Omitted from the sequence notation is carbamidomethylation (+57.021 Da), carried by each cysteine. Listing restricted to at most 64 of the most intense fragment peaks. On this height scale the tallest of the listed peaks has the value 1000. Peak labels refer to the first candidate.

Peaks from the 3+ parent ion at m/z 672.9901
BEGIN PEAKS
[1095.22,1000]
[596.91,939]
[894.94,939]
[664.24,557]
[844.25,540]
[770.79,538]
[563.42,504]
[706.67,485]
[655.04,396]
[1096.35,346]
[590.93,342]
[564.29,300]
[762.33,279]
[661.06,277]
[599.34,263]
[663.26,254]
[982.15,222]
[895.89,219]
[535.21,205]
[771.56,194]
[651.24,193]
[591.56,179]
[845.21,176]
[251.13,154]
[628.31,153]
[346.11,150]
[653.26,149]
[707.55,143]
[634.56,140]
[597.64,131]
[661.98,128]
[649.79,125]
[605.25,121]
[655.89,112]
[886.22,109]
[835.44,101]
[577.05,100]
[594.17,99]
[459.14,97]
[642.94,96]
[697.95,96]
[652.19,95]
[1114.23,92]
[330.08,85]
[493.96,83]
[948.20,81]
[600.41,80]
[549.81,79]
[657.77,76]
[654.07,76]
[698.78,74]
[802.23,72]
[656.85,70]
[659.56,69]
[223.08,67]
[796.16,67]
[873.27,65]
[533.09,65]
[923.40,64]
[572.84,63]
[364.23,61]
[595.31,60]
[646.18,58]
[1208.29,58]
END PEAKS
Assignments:
330.08: b3
346.11: y6^2
459.14: b4-H2O
535.21: y10^2
563.42: y5
596.91: y17^3
599.34: y12^2
605.25: b5
649.79: y13^2
655.04: b13-H2O^2
664.24: b13^2
697.95: y14-H2O^2
706.67: y14^2
770.79: y15^2
802.23: b7-H2O
835.44: y16-H2O^2
844.25: y16^2
873.27: b8-H2O
894.94: y17^2
Assignment: DITFQNTAGPSGHQAVAM[Oxidation]R, very high
Formula: C84H133N27O29S
Monoisotopic mass: 2015.9483 Da
Error: +0.1 ppm
Intensity explained: 48%
From protein: Pectinesterase (KP509_16G076000, A0A8T2T3R1)
Organism: Ceratopteris richardii
Neutral mass: 2015.948 Da

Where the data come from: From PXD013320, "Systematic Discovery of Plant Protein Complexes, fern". Taxon: Ceratopteris richardii. The sample: run type: fraction series; material: frond extract; extract: native extract, size exclusion chromatography. Enzyme used for proteolysis: trypsin. For these measurements the instrument was Orbitrap Fusion. Fragment tolerance: 0.5 m/z.